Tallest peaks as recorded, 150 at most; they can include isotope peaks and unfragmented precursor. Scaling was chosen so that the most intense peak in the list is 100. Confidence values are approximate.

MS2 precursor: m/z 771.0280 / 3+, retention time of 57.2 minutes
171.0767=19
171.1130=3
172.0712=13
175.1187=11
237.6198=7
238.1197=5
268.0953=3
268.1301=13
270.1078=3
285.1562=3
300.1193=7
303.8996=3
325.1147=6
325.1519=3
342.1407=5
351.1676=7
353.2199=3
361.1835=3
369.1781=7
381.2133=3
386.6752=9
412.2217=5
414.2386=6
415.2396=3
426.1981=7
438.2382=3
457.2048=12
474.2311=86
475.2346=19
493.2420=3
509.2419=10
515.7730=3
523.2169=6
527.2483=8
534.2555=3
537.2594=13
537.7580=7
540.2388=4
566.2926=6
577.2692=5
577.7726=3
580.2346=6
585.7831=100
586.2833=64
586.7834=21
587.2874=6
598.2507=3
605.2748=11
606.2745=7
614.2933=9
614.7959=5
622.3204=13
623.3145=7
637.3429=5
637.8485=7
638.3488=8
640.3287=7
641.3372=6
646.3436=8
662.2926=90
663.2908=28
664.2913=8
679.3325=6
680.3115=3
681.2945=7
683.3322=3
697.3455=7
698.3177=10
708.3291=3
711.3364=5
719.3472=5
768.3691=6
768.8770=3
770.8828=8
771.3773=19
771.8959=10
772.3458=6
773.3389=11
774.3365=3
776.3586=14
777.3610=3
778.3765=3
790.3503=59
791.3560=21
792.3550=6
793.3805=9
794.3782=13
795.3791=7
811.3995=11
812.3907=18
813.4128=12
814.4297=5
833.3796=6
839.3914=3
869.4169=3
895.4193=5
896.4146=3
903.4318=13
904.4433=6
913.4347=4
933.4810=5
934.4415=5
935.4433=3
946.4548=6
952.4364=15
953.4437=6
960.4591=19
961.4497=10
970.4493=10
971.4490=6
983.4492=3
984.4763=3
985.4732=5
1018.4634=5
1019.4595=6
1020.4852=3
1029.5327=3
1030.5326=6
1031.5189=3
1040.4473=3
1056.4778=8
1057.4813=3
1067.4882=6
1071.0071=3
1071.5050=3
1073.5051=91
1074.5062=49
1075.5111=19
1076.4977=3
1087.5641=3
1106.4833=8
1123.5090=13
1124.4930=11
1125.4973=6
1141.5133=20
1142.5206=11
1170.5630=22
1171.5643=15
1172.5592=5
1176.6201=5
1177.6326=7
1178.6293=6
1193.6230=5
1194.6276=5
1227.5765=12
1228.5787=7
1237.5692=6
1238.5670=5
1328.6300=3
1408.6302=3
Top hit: GNP(+15.99)GPTGTIGDTGPP(+15.99)GLQGMP(+15.99)GER
Certainty: likely, 75%
Fragment ions:
| m/z | ion |
|---|---|
| 171.0767 | internal P(+15.99)G |
| 171.1130 | internal IG |
| 172.0712 | b2 |
| 175.1187 | y1 |
| 237.6198 | y4 2+ |
| 238.1197 | y4 2+ isotope |
| 268.0953 | b3-NH3 |
| 268.1301 | internal P(+15.99)GP |
| 300.1193 | internal P(+15.99)GE |
| 325.1147 | b4-NH3 |
| 325.1519 | internal GPP(+15.99)G |
| 342.1407 | b4 |
| 361.1835 | y3 |
| 369.1781 | internal P(+15.99)GPT |
| 381.2133 | internal PP(+15.99)GL |
| 386.6752 | y7-H2O 2+ |
| 412.2217 | internal P(+15.99)GLQ |
| 426.1981 | internal P(+15.99)GPTG |
| 457.2048 | y4-NH3 |
| 474.2311 | y4 |
| 475.2346 | y4 isotope |
| 523.2169 | b6-NH3 |
| 527.2483 | internal P(+15.99)GPTGT |
| 537.2594 | y10 2+ |
| 537.7580 | y10 2+ isotope |
| 540.2388 | b6 |
| 566.2926 | internal PP(+15.99)GLQG |
| 577.2692 | y11-NH3 2+ |
| 577.7726 | y11-NH3 2+ isotope |
| 580.2346 | b7-NH3 |
| 585.7831 | y11 2+ |
| 586.2833 | y11 2+ isotope |
| 586.7834 | y11 2+ 2nd isotope |
| 587.2874 | y11 2+ 3rd isotope |
| 605.2748 | y5 |
| 606.2745 | y5 isotope |
| 614.2933 | y12 2+ |
| 614.7959 | y12 2+ isotope |
| 662.2926 | y6 |
| 663.2908 | y6 isotope |
| 664.2913 | y6 2nd isotope |
| 680.3115 | b8-H2O |
| 681.2945 | b8-NH3 |
| 698.3177 | b8 |
| 773.3389 | y7-NH3 |
| 774.3365 | y7-NH3 isotope |
| 790.3503 | y7 |
| 791.3560 | y7 isotope |
| 792.3550 | y7 2nd isotope |
| 793.3805 | b9-H2O |
| 794.3782 | b9-NH3 |
| 795.3791 | b9-NH3 isotope |
| 811.3995 | b9 |
| 903.4318 | y8 |
| 904.4433 | y8 isotope |
| 960.4591 | y9 |
| 983.4492 | b11 |
| 985.4732 | y20 2+ |
| 1056.4778 | y10-NH3 |
| 1057.4813 | y10-NH3 isotope |
| 1073.5051 | y10 |
| 1074.5062 | y10 isotope |
| 1075.5111 | y10 2nd isotope |
| 1123.5090 | b13-H2O |
| 1124.4930 | b13-NH3 |
| 1125.4973 | b13-NH3 isotope |
| 1141.5133 | b13 |
| 1142.5206 | b13 isotope |
| 1170.5630 | y11 |
| 1171.5643 | y11 isotope |
| 1172.5592 | y11 2nd isotope |
| 1227.5765 | y12 |
| 1228.5787 | y12 isotope |
| 1328.6300 | y13 |
| 1408.6302 | b16 |

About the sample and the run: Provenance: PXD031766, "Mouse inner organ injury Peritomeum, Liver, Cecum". The sample under study is from Mus musculus. Experimental condition: strain: C57BL/6J; genotype: wild type; material: peritoneum; site: distant wound; treatment: surface matrix labeling with NHS-biotin and distant injury; time: 24 hours post injury; extract: streptavidin pulldown of biotin-labeled matrix. Proteins were digested with trypsin. The instrument was Q Exactive HF, and the fragmentation method was HCD.